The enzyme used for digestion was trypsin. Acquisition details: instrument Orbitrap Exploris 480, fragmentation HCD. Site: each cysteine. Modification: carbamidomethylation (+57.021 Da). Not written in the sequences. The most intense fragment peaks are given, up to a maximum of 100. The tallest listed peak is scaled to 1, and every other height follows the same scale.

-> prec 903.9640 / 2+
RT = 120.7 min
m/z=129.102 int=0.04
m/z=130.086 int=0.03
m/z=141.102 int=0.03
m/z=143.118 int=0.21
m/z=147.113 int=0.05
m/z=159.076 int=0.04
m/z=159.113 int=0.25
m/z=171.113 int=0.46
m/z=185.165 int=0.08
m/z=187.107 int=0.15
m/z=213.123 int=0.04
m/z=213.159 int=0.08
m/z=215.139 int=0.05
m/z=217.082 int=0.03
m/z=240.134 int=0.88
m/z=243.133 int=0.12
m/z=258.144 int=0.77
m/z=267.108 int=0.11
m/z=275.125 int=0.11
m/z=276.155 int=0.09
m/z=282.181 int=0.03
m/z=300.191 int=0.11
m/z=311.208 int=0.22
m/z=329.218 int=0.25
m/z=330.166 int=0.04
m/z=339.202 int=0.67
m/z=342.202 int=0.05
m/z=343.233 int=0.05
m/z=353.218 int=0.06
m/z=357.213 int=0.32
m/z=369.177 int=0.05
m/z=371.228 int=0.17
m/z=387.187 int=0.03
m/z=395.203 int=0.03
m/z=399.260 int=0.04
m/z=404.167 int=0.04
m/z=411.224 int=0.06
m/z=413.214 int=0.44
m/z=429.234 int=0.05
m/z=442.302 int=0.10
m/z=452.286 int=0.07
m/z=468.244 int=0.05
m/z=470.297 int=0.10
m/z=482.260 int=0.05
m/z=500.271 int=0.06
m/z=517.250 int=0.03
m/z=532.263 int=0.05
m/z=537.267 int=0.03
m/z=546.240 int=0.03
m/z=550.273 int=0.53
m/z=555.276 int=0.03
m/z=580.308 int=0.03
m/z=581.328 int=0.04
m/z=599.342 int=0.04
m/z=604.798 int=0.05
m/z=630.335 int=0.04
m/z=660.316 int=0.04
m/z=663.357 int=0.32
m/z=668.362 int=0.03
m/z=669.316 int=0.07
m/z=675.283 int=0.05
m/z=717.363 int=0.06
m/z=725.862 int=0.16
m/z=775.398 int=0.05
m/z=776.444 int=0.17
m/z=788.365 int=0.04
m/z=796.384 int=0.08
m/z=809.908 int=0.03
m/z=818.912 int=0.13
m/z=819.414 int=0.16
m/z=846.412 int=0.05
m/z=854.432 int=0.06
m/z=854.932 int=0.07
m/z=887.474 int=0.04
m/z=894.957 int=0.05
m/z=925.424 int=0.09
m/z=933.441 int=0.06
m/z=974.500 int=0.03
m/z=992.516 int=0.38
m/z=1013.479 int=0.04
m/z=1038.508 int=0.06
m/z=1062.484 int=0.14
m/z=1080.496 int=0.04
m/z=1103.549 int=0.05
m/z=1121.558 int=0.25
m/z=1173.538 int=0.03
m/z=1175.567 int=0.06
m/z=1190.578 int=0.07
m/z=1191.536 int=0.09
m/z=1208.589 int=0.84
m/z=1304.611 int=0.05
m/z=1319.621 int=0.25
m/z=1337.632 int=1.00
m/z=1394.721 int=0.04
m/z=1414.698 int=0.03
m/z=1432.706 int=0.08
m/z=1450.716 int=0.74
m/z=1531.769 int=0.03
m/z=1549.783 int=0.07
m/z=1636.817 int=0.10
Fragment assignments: 147.113 is y1 +K, 276.155 is y2 +E, 413.214 is y3 +H, 550.273 is y4 +H, 663.357 is y5 +L, 776.444 is y6 +I, 992.516 is y8 +SE, 1121.558 is y9 +E, 1208.589 is y10 +S, 604.798 is y10++, 1337.632 is y11 +E, 669.316 is y11++, 1450.716 is y12 +I, 725.862 is y12++, 1549.783 is y13 +V, 775.398 is y13++, 1636.817 is y14 +S, 818.912 is y14++, 854.432 is y15++ +A, 171.113 is b2 +VA, 258.144 is b3 +S, 357.213 is b4 +V, 470.297 is b5 +I, 599.342 is b6 +E, 1394.721 is b13, 1531.769 is b14 +H, 129.102 is y1-H2O, 130.086 is y1-NH3, 395.203 is y3-H2O, 532.263 is y4-H2O, 887.474 is y7-H2O, 974.500 is y8-H2O, 1103.549 is y9-H2O, 1190.578 is y10-H2O, 1319.621 is y11-H2O, 660.316 is y11-H2O++, 1432.706 is y12-H2O, 809.908 is y14-H2O++, 240.134 is b3-H2O, 339.202 is b4-H2O, 452.286 is b5-H2O, 581.328 is b6-H2O, 668.362 is b7-H2O, 1013.479 is b10-H2O, 143.118 is a2, 329.218 is a4, 442.302 is a5, 894.957 is parent-H2O++, 159.076 is internal AS, 159.113 is internal SV-CO, 185.165 is internal VI-CO, 187.107 is internal SV, 213.159 is internal VI, 215.139 is internal IE-CO, 217.082 is internal ES, 243.133 is internal IE, 267.108 is internal HE, 275.125 is internal HH, 282.181 is internal SVI-H2O, 300.191 is internal SVI, 330.166 is internal IES, 342.202 is internal VIE, 371.228 is internal ASVI, 404.167 is internal HHE, 429.234 is internal SVIE, 517.250 is internal LHHE, 819.414 is y14++ isotope, 854.932 is y15++ isotope
Sequences that fit:
1. VASVIESESEILHHEK - almost certain, 99%
Calculated mass: 1805.9159 Da
Mass error: -1.4 ppm
Observed mass: 1805.913 Da
Termini: one end was not made by the enzyme
Order not fixed by the main ion series: S9-E10